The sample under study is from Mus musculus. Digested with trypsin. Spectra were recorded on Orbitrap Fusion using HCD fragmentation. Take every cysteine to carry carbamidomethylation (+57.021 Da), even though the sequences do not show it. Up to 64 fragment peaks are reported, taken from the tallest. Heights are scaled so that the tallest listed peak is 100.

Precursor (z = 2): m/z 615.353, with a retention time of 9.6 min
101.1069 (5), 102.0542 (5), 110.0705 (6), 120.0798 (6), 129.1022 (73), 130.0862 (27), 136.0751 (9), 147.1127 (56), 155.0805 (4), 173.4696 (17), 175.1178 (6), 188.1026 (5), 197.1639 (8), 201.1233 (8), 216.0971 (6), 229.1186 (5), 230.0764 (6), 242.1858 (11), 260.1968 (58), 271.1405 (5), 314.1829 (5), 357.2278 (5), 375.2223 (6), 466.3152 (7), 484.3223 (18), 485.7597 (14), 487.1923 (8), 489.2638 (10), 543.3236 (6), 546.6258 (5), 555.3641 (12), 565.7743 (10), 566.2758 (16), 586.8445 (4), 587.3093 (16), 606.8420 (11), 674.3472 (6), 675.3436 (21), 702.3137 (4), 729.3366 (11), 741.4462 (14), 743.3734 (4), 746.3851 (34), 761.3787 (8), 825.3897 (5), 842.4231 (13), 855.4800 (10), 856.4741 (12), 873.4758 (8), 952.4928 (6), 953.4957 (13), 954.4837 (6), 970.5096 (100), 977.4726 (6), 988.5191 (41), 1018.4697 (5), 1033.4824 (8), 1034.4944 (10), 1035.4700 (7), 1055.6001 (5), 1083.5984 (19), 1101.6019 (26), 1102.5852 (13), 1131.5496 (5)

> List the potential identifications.
#1 KLK[GG]AWNDIK, 0.99

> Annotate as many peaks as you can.
147.1127	y1
260.1968	y2
375.2223	y3
489.2638	y4
675.3436	y5
746.3851	y6
988.5191	y7
1101.6019	y8
242.1858	b2
484.3223	b3
555.3641	b4
741.4462	b5
855.4800	b6
970.5096	b7
485.7597	b7^2
1083.5984	b8
129.1022	y1-H2O
130.0862	y1-NH3
466.3152	b3-H2O
952.4928	b7-H2O
953.4957	b7-NH3
101.1069	a1
1055.6001	a8
606.8420	prec-NH3^2
201.1233	int. DI-CO
229.1186	int. DI
230.0764	int. ND
314.1829	int. K[GG]A
487.1923	int. AWND